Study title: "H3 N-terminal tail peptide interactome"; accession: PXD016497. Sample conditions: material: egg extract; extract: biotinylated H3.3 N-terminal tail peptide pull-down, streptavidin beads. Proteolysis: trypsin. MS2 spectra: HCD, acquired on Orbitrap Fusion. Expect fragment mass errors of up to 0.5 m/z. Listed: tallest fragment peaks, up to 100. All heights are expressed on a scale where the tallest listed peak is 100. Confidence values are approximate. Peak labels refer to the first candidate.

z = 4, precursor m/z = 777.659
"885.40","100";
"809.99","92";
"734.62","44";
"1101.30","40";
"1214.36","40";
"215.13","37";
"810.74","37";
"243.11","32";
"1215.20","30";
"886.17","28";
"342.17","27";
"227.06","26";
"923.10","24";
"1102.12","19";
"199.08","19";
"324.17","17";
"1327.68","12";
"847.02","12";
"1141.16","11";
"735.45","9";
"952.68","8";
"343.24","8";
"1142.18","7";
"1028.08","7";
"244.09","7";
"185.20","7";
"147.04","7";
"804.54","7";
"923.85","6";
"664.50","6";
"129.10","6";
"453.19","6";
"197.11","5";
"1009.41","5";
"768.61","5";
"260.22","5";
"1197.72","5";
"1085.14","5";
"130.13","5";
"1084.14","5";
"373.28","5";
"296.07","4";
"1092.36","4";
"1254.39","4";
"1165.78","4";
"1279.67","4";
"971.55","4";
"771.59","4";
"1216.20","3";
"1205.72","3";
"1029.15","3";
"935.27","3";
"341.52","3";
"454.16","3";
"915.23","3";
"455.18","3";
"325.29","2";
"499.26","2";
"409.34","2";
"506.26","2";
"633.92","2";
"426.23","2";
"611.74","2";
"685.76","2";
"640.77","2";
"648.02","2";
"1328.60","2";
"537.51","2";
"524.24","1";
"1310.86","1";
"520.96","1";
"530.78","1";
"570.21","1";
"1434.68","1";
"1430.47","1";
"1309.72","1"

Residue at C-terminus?
Lysine, i.e. K.

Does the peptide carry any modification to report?
No, none to report.

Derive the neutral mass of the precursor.
That works out to 3106.607 Da: (m/z − 1.00728) × 4.

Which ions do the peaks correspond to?
147.04 [y1 +K], 260.22 [y2 +L], 373.28 [y3 +L], 952.68 [y18^2], 1101.30 [y21^2 +PSI], 734.62 [y21^3], 1165.78 [y22^2 +E], 1214.36 [y23^2 +P], 809.99 [y23^3], 885.40 [y25^3 +PE], 923.10 [y26^3 +I], 243.11 [b2 +EI], 342.17 [b3 +V], 129.10 [y1-18], 847.02 [y24-18^3], 324.17 [b3-18], 215.13 [a2]

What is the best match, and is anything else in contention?
1. EIVIPEPEPSIKGREPSGQEATSTSDLLK, probability 99%

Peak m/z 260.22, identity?
m/z: 260.22 | Ion: y2 | Description: the last 2 residues (LK), charge 1+

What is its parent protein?
Serine/arginine repetitive matrix protein 1 (srrm1.S, A0A8J1MBL5), residues 213 to 241 (shared; other genes: 2).

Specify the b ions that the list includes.
b2 and b3.

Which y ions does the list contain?
y1, y2, y3, y18, y21, y22, y23, y25 and y26.